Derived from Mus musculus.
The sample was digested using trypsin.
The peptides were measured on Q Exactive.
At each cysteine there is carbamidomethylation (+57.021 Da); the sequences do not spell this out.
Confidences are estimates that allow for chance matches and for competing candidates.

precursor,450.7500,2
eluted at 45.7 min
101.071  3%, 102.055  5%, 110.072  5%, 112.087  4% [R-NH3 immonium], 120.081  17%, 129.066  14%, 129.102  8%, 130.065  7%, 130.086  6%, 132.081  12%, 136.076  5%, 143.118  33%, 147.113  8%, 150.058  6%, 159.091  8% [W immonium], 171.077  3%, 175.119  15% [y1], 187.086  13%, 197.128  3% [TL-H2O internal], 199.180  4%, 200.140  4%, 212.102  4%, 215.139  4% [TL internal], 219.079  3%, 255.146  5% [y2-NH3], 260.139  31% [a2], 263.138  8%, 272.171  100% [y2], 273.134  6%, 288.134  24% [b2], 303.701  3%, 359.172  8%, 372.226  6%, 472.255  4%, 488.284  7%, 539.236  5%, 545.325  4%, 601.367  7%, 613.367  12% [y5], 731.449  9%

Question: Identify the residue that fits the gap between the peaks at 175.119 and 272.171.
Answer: Difference 97.052, in line with proline (P) (residue mass 97.053).

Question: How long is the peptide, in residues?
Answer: It has 7 residues.

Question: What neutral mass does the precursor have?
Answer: Evaluating 2 × (m/z − 1.00728) gives 899.485 Da.

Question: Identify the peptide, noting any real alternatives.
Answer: WTLLDPR, 85%

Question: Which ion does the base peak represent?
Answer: Peak at m/z 272.171, assigned y2: the last 2 residues (PR), charge 1+.

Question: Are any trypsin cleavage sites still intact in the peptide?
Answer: There are none.